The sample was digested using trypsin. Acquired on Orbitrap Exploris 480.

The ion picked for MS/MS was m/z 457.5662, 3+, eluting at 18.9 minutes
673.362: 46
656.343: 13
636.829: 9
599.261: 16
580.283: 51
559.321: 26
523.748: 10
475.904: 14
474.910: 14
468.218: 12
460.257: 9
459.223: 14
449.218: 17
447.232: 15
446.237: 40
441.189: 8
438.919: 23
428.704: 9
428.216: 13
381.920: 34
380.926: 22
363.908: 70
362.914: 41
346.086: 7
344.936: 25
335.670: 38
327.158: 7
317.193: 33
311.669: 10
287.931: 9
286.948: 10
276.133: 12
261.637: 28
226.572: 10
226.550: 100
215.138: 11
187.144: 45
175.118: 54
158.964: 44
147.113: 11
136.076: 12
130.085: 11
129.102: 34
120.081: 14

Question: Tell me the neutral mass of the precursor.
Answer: It is 1369.677 Da, since (m/z − 1.00728) × 3 gives that value.

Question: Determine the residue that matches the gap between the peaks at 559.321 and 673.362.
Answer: A difference of 114.041 is observed; it matches asparagine (N), residue mass 114.043.

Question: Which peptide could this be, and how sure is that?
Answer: HKSDMVNLEAAR
Chance of being right: 0.99

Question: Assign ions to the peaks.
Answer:
175.118  y1
673.362  y6
446.237  y4
317.193  y3
559.321  y5
599.261  b5
428.216  NLEA internal
656.343  y6-NH3
468.218  b4

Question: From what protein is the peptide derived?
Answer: Coatomer subunit gamma (DAEQUDRAFT_662603, A0A165TC04, Daedalea quercina), residues 297 to 308; the same sequence is also encoded elsewhere (other genes: 1).